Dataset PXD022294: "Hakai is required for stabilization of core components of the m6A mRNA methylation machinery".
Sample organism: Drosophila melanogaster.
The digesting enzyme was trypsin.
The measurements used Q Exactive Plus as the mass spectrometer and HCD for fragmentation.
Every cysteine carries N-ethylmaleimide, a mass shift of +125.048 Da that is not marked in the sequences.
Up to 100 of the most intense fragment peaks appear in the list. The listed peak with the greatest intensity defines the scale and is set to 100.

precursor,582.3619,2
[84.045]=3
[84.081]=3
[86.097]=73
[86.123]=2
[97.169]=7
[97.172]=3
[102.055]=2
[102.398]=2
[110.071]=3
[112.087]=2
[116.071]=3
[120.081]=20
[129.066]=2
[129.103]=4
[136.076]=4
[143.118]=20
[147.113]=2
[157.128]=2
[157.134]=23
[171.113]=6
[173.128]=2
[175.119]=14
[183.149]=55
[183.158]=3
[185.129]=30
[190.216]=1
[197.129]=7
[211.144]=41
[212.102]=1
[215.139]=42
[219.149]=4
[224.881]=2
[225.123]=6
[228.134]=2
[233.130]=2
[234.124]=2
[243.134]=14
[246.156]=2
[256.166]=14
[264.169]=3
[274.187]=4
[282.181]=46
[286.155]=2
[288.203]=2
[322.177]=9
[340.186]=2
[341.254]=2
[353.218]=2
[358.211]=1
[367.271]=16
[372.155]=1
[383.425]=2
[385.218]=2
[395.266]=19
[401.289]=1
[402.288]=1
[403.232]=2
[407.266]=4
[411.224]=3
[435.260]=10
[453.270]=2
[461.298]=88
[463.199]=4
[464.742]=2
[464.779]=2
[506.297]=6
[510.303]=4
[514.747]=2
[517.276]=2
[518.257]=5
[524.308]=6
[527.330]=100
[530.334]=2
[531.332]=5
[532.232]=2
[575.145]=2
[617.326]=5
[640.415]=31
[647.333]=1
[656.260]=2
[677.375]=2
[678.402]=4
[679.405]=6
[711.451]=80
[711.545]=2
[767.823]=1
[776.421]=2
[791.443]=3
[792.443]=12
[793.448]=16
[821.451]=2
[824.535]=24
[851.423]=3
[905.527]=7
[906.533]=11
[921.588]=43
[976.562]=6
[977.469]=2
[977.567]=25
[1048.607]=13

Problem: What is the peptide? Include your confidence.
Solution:
1. ELPLALPALAR (99%)

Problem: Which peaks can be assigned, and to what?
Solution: 527.330 -> y5, 461.298 -> y9 2+, 711.451 -> y7, 86.097 -> immonium L/I, 183.149 -> int. LP-CO, 282.181 -> int. PLA, 921.588 -> y9, 215.139 -> a2, 211.144 -> int. LP, 640.415 -> y6, 185.129 -> int. LA, 824.535 -> y8, 157.134 -> int. LA-CO, 395.266 -> int. LPLA, 175.119 -> y1, 243.134 -> b2, 256.166 -> int. ALA, 435.260 -> b4-H2O, 322.177 -> b3-H2O, 506.297 -> b5-H2O, 225.123 -> b2-H2O, 524.308 -> b5, 510.303 -> y5-NH3, 264.169 -> y5 2+, 84.045 -> immonium E-H2O, 246.156 -> y2, 353.218 -> int. ALPA, 102.055 -> a1, 340.186 -> b3, 112.087 -> immonium R-NH3, 453.270 -> b4

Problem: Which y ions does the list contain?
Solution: y1, y2, y5, y6, y7, y8 and y9.

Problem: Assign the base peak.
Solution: The signal at m/z 527.330 corresponds to y5, namely the last 5 residues (PALAR), charge 1+.